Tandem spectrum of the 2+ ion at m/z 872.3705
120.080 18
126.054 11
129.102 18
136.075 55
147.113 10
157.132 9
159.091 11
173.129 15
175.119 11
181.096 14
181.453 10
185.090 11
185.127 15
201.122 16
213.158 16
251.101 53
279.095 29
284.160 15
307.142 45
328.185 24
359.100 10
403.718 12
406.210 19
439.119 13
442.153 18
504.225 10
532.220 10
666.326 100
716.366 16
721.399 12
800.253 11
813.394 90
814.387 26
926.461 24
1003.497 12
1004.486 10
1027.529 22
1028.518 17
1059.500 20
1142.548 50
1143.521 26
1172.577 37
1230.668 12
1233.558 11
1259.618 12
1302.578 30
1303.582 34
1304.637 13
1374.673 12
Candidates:
1. DYYC[Carbamidomethyl]DTIFPYVC[Carbamidomethyl]K (0.99)
Modified residues: carbamidomethylation on C4 and carbamidomethylation on C12 | Chemical formula: C80H110N16O24S2 | Precursor mass error: -3.2 ppm | Intensity explained: 55% | Precursor neutral mass: 1742.726 Da | Residues whose order the peaks leave open: D1-Y2, T6-I7, P9-Y10
Ions assigned:
120.080 18 immonium F
126.054 11 ?
129.102 18 y1-H2O
136.075 55 immonium Y
147.113 10 y1
157.132 9 ?
159.091 11 ?
173.129 15 ?
175.119 11 ?
181.096 14 ?
181.453 10 ?
185.090 11 ?
185.127 15 ?
201.122 16 ?
213.158 16 ?
251.101 53 a2
279.095 29 b2
284.160 15 ?
307.142 45 y2
328.185 24 ?
359.100 10 ?
403.718 12 ?
406.210 19 y3
439.119 13 ?
442.153 18 b3
504.225 10 ?
532.220 10 ?
666.326 100 y5
716.366 16 ?
721.399 12 ?
800.253 11 b6-H2O
813.394 90 y6
814.387 26 ?
926.461 24 ?
1003.497 12 ?
1004.486 10 ?
1027.529 22 y8
1028.518 17 ?
1059.500 20 ?
1142.548 50 y9
1143.521 26 ?
1172.577 37 ?
1230.668 12 ?
1233.558 11 ?
1259.618 12 ?
1302.578 30 y10
1303.582 34 y10 iso1
1304.637 13 ?
1374.673 12 ?

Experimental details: Proteins were proteolysed with trypsin. The spectra come from Q Exactive HF, and fragmentation was by HCD.